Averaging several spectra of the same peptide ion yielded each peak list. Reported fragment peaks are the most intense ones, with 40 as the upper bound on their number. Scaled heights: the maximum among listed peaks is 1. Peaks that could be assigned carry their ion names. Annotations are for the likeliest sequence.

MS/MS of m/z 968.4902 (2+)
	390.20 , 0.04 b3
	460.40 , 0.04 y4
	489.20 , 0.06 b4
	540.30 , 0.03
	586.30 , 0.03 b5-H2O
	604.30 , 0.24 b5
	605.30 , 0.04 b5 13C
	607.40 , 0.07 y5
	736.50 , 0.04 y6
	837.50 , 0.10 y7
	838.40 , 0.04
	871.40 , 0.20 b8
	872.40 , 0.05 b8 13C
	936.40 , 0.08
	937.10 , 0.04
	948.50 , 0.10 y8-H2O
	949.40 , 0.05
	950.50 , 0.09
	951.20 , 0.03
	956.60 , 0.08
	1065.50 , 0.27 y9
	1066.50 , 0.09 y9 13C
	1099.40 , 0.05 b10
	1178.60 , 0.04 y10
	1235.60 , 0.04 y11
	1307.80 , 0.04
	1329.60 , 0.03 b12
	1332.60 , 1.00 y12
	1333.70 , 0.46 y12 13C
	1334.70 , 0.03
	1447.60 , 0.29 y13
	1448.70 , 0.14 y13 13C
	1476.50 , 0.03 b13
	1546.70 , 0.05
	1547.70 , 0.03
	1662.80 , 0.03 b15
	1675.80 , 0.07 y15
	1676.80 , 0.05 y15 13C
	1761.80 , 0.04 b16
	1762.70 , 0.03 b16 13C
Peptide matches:
1) IM(+15.99)EVDPGLVETEFSVVR | secure, 99%
Formula: C85H138N20O29S; Matched intensity: 86%; Cleavages seen: 13 of 16; Source protein: NADP-dependent 3-hydroxy acid dehydrogenase (SPAC521.03, Q9P7B4); Species: Schizosaccharomyces pombe; Stretches of unproven order: I1-M2, V9-E10, S14-V15

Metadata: Organism: Schizosaccharomyces pombe. The data were collected using CID fragmentation. Fragments were measured at unit resolution, so match them within 0.5 m/z.